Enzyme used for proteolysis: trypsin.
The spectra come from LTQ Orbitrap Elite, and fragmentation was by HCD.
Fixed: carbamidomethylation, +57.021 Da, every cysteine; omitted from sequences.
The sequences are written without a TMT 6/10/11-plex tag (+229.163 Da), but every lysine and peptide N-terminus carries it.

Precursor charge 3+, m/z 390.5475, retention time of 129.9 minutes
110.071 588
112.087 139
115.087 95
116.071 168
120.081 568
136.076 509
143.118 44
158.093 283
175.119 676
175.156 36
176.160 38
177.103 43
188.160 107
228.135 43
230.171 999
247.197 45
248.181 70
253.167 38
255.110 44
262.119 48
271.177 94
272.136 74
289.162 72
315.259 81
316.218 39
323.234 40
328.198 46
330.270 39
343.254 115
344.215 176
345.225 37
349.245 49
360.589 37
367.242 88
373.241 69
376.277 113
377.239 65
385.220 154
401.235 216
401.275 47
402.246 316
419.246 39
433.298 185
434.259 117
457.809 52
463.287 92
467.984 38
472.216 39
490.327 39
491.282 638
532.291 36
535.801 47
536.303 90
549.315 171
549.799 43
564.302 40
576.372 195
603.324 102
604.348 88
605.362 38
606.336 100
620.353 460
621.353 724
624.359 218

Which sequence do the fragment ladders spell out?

Precursor (3+) at m/z 390.5475: neutral mass 1168.621 Da.

y series, read from the C-terminus, starting from water plus a proton (19.018):
y1 175.119: +156.101 = R
y2 289.162: +114.043 = N
y3 402.246: +113.084 = L/I
y4 549.315: +147.069 = F
y5 606.336: +57.021 = G
MH+ minus the last y ion: 563.29 = residues not identified by this step

The b ladder begins at 1.007 (a proton) and is read from the N-terminus:
b1 344.215: +343.208 = N with the terminal +229.16
b2 401.235: +57.020 = G
b3 564.302: +163.067 = Y

The spectrum is assigned to NGYGFINR, calculated mass 1168.619 Da. The steps do not tell L from I, so the letters chosen there are not shown by the ladders.

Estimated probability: 99%
Annotated peaks:
112.087 → imm R-NH3
120.081 → imm F
136.076 → imm Y
158.093 → y1-NH3+
175.119 → y1+
230.171 → cleaved tag
272.136 → y2-NH3+
289.162 → y2+
316.218 → a1+
344.215 → b1+
373.241 → a2+
385.220 → y3-NH3+
401.235 → b2+
402.246 → y3+
532.291 → y4-NH3+
536.303 → a3+
549.315 → y4+
564.302 → b3+
606.336 → y5+